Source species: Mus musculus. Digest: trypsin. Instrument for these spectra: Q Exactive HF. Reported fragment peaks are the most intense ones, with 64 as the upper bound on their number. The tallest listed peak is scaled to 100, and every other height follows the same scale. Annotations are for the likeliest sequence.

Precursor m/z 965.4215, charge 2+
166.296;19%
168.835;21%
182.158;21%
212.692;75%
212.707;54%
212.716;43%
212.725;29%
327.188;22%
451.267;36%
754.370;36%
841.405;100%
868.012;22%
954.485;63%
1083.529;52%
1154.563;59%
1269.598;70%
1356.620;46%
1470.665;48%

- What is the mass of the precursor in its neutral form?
  From (m/z − 1.00728) × 2 we get 1928.828 Da.

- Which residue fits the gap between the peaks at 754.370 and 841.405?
  A gap of 87.035 fits serine (S), residue mass 87.032.

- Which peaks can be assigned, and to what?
  y3 (451.267) | y6 (754.370) | y7 (841.405) | y8 (954.485) | y9 (1083.529) | y10 (1154.563) | y11 (1269.598) | y12 (1356.620) | y13 (1470.665)

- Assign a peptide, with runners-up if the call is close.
  DSQENSDAELSSSEYIR [99%]

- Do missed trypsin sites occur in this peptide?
  No.

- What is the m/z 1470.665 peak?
  You are looking at y13 at m/z 1470.665, which corresponds to the last 13 residues (NSDAELSSSEYIR), charge 1+.

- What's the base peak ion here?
  The ion at m/z 841.405 is y7, corresponding to the last 7 residues (SSSEYIR), charge 1+.

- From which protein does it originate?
  Chromosome alignment-maintaining phosphoprotein 1 (Champ1, Q8K327), residues 612 to 628.